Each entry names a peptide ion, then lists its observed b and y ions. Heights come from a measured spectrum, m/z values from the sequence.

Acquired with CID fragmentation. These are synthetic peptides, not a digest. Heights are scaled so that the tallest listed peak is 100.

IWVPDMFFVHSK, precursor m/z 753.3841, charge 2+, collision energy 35
#1 300.171 | 24 (b2)
#2 371.204 | 1 (y3)
#3 399.239 | 12 (b3)
#4 470.272 | 1 (y4)
#5 554.268 | 6 (y9^2+)
#6 603.802 | 26 (y10^2+)
#7 611.319 | 1 (b5)
#8 617.341 | 13 (y5)
#9 696.842 | 4 (y11^2+)
#10 742.359 | 2 (b6)
#11 764.409 | 2 (y6)
#12 895.449 | 3 (y7)
#13 1010.476 | 1 (y8)
#14 1036.496 | 1 (b8)
#15 1107.529 | 100 (y9)
#16 1135.564 | 2 (b9)
#17 1206.598 | 16 (y10)
#18 1272.623 | 2 (b10)

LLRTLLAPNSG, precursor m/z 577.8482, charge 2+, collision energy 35
#1 227.175 | 1 (b2)
#2 277.114 | 2 (y3)
#3 299.208 | 3 (b5^2+)
#4 355.750 | 8 (b6^2+)
#5 374.167 | 57 (y4)
#6 383.277 | 3 (b3)
#7 439.795 | 2 (b8^2+)
#8 445.204 | 35 (y5)
#9 464.764 | 2 (y9^2+)
#10 484.324 | 3 (b4)
#11 496.816 | 10 (b9^2+)
#12 521.306 | 4 (y10^2+)
#13 540.332 | 25 (b10^2+)
#14 558.288 | 7 (y6)
#15 597.408 | 7 (b5)
#16 671.372 | 1 (y7)
#17 710.492 | 47 (b6)
#18 772.420 | 7 (y8)
#19 781.529 | 100 (b7)
#20 928.521 | 4 (y9)
#21 992.625 | 3 (b9)

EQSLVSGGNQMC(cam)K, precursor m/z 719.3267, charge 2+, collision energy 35
#1 258.108 | 2 (b2)
#2 307.143 | 4 (y2)
#3 345.140 | 1 (b3)
#4 438.184 | 7 (y3)
#5 441.184 | 6 (y8^2+)
#6 458.225 | 2 (b4)
#7 547.260 | 2 (y10^2+)
#8 557.293 | 9 (b5)
#9 566.242 | 4 (y4)
#10 590.776 | 4 (y11^2+)
#11 644.325 | 5 (b6)
#12 680.285 | 4 (y5)
#13 701.346 | 34 (b7)
#14 737.307 | 8 (y6)
#15 794.328 | 27 (y7)
#16 872.411 | 2 (b9)
#17 881.360 | 100 (y8)
#18 980.429 | 28 (y9)
#19 1000.469 | 2 (b10)
#20 1093.513 | 4 (y10)
#21 1131.510 | 2 (b11)
#22 1180.545 | 10 (y11)
#23 1291.541 | 3 (b12)

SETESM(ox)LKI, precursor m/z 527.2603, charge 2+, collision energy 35
#1 217.082 | 34 (b2)
#2 260.197 | 13 (y2)
#3 318.130 | 8 (b3)
#4 373.281 | 6 (y3)
#5 419.223 | 21 (y7^2+)
#6 447.172 | 11 (b4)
#7 461.713 | 100 (b8^2+)
#8 483.744 | 6 (y8^2+)
#9 520.316 | 6 (y4)
#10 607.348 | 19 (y5)
#11 681.240 | 6 (b6)
#12 736.391 | 17 (y6)
#13 794.324 | 40 (b7)
#14 837.439 | 79 (y7)
#15 922.419 | 47 (b8)

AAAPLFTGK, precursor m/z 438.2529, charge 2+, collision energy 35
#1 143.081 | 17 (b2)
#2 204.134 | 1 (y2)
#3 214.119 | 30 (b3)
#4 283.171 | 1 (y5^2+)
#5 305.182 | 2 (y3)
#6 311.171 | 2 (b4)
#7 331.697 | 37 (y6^2+)
#8 367.216 | 88 (y7^2+)
#9 402.734 | 2 (y8^2+)
#10 424.255 | 7 (b5)
#11 452.250 | 3 (y4)
#12 565.334 | 4 (y5)
#13 571.324 | 7 (b6)
#14 662.387 | 100 (y6)
#15 672.372 | 2 (b7)
#16 733.424 | 41 (y7)
#17 804.461 | 1 (y8)

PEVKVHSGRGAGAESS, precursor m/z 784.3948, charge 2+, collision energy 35
#1 227.103 | 5 (b2)
#2 326.171 | 15 (b3)
#3 454.266 | 15 (b4)
#4 508.231 | 2 (y11^2+)
#5 553.334 | 17 (b5)
#6 557.765 | 2 (y12^2+)
#7 559.807 | 6 (b11^2+)
#8 578.242 | 4 (y7)
#9 588.318 | 3 (b12^2+)
#10 621.813 | 12 (y13^2+)
#11 623.836 | 13 (b13^2+)
#12 671.347 | 85 (y14^2+)
#13 688.357 | 63 (b14^2+)
#14 690.393 | 21 (b6)
#15 731.873 | 36 (b15^2+)
#16 734.343 | 7 (y8)
#17 735.868 | 15 (y15^2+)
#18 777.425 | 3 (b7)
#19 791.364 | 11 (y9)
#20 878.396 | 41 (y10)
#21 990.548 | 9 (b9)
#22 1015.455 | 100 (y11)
#23 1114.524 | 47 (y12)
#24 1118.607 | 6 (b11)
#25 1242.619 | 11 (y13)
#26 1341.687 | 3 (y14)

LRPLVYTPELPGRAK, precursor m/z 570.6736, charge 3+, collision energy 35
#1 264.666 | 12 (y5^2+)
#2 270.192 | 6 (b2)
#3 321.208 | 10 (y6^2+)
#4 371.734 | 5 (b6^2+)
#5 385.730 | 1 (y7^2+)
#6 422.258 | 22 (b7^2+)
#7 431.272 | 7 (y4)
#8 434.256 | 74 (y8^2+)
#9 470.784 | 2 (b8^2+)
#10 480.329 | 12 (b4)
#11 484.780 | 16 (y9^2+)
#12 528.325 | 100 (y5)
#13 535.306 | 16 (b9^2+)
#14 579.398 | 15 (b5)
#15 591.848 | 13 (b10^2+)
#16 640.374 | 2 (b11^2+)
#17 641.409 | 21 (y6)
#18 720.914 | 13 (y13^2+)
#19 742.461 | 26 (b6)
#20 746.935 | 3 (b13^2+)
#21 770.452 | 8 (y7)
#22 782.454 | 4 (b14^2+)
#23 798.965 | 2 (y14^2+)
#24 843.509 | 67 (b7)
#25 867.505 | 43 (y8)
#26 968.552 | 2 (y9)
#27 1069.604 | 18 (b9)
#28 1182.688 | 7 (b10)

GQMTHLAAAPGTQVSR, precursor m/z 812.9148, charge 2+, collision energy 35
#1 361.219 | 1 (y3)
#2 489.278 | 2 (y4)
#3 555.234 | 10 (b5)
#4 590.326 | 1 (y5)
#5 604.331 | 13 (y12^2+)
#6 647.347 | 4 (y6)
#7 654.855 | 6 (y13^2+)
#8 668.318 | 38 (b6)
#9 720.375 | 6 (y14^2+)
#10 739.356 | 32 (b7)
#11 744.400 | 100 (y7)
#12 815.437 | 1 (y8)
#13 881.430 | 70 (b9)
#14 886.474 | 48 (y9)
#15 957.511 | 78 (y10)
#16 1070.595 | 30 (y11)
#17 1136.552 | 1 (b12)
#18 1207.654 | 8 (y12)
#19 1264.610 | 1 (b13)
#20 1308.702 | 2 (y13)
#21 1363.679 | 1 (b14)

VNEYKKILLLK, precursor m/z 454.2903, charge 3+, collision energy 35
#1 147.113 | 2 (y1)
#2 214.119 | 6 (b2)
#3 243.686 | 1 (y4^2+)
#4 260.197 | 2 (y2)
#5 300.228 | 3 (y5^2+)
#6 343.161 | 3 (b3)
#7 364.276 | 4 (y6^2+)
#8 373.281 | 11 (y3)
#9 381.711 | 2 (b6^2+)
#10 428.323 | 3 (y7^2+)
#11 438.253 | 7 (b7^2+)
#12 486.365 | 11 (y4)
#13 494.795 | 2 (b8^2+)
#14 506.225 | 2 (b4)
#15 509.855 | 9 (y8^2+)
#16 551.337 | 2 (b9^2+)
#17 574.376 | 32 (y9^2+)
#18 599.449 | 10 (y5)
#19 607.879 | 9 (b10^2+)
#20 631.398 | 100 (y10^2+)
#21 634.320 | 1 (b5)
#22 727.544 | 3 (y6)
#23 762.414 | 3 (b6)

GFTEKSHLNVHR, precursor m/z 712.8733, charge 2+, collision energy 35
#1 306.145 | 4 (b3)
#2 312.178 | 12 (y2)
#3 388.220 | 3 (y6^2+)
#4 411.246 | 7 (y3)
#5 435.187 | 7 (b4)
#6 495.783 | 22 (y8^2+)
#7 507.754 | 3 (b9^2+)
#8 525.289 | 30 (y4)
#9 557.288 | 3 (b10^2+)
#10 560.305 | 9 (y9^2+)
#11 563.282 | 4 (b5)
#12 610.828 | 22 (y10^2+)
#13 638.373 | 32 (y5)
#14 650.314 | 14 (b6)
#15 684.363 | 17 (y11^2+)
#16 775.432 | 52 (y6)
#17 787.373 | 6 (b7)
#18 862.464 | 100 (y7)
#19 900.457 | 13 (b8)
#20 990.559 | 14 (y8)
#21 1014.500 | 9 (b9)
#22 1113.569 | 17 (b10)
#23 1119.602 | 6 (y9)
#24 1250.628 | 23 (b11)

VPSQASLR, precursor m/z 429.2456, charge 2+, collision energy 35
#1 175.119 | 3 (y1)
#2 197.128 | 5 (b2)
#3 331.185 | 2 (y6^2+)
#4 375.235 | 5 (y3)
#5 379.711 | 100 (y7^2+)
#6 412.219 | 2 (b4)
#7 446.272 | 9 (y4)
#8 574.331 | 5 (y5)
#9 661.363 | 18 (y6)
#10 758.416 | 5 (y7)

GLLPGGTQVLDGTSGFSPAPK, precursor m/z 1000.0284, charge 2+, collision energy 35
#1 412.255 | 2 (y4)
#2 499.287 | 4 (y5)
#3 703.377 | 2 (y7)
#4 790.409 | 3 (y8)
#5 823.467 | 3 (b9)
#6 858.434 | 100 (y18^2+)
#7 891.457 | 1 (y9)
#8 914.976 | 13 (y19^2+)
#9 936.551 | 3 (b10)
#10 948.479 | 7 (y10)
#11 1051.578 | 3 (b11)
#12 1063.505 | 6 (y11)
#13 1176.589 | 6 (y12)
#14 1209.647 | 1 (b13)
#15 1275.658 | 2 (y13)
#16 1403.717 | 2 (y14)
#17 1500.769 | 3 (b16)
#18 1587.801 | 2 (b17)
#19 1715.860 | 3 (y18)
#20 1755.891 | 2 (b19)

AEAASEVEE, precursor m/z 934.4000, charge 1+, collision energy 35
#1 272.124 | 4 (b3)
#2 343.161 | 3 (b4)
#3 376.171 | 2 (y3)
#4 430.193 | 4 (b5)
#5 505.214 | 5 (y4)
#6 559.236 | 32 (b6)
#7 592.246 | 10 (y5)
#8 658.304 | 100 (b7)
#9 663.283 | 8 (y6)
#10 734.320 | 19 (y7)
#11 787.347 | 94 (b8)

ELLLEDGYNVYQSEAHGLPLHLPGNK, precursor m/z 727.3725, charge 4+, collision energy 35
#1 243.134 | 4 (b2)
#2 356.218 | 4 (b3)
#3 415.230 | 1 (y4)
#4 438.259 | 2 (y8^2+)
#5 469.302 | 2 (b4)
#6 528.314 | 3 (y5)
#7 587.641 | 5 (y16^3+)
#8 598.345 | 3 (b5)
#9 620.664 | 3 (y17^3+)
#10 627.359 | 2 (y12^2+)
#11 658.678 | 10 (y18^3+)
#12 665.373 | 3 (y6)
#13 691.881 | 3 (y13^2+)
#14 713.372 | 9 (b6)
#15 735.397 | 2 (y14^2+)
#16 770.393 | 79 (b7)
#17 793.725 | 2 (b21^3+)
#18 799.426 | 2 (y15^2+)
#19 813.396 | 100 (y22^3+)
#20 831.420 | 2 (b22^3+)
#21 851.091 | 53 (y23^3+)
#22 863.771 | 1 (b23^3+)
#23 875.510 | 3 (y8)
#24 880.958 | 14 (y16^2+)
#25 882.778 | 1 (b24^3+)
#26 888.785 | 33 (y24^3+)
#27 926.480 | 1 (y25^3+)
#28 930.492 | 4 (y17^2+)
#29 931.434 | 2 (b16^2+)
#30 987.513 | 3 (y18^2+)
#31 988.594 | 1 (y9)
#32 1016.487 | 3 (b18^2+)
#33 1069.045 | 1 (y19^2+)
#34 1097.556 | 1 (y20^2+)
#35 1219.590 | 2 (y22^2+)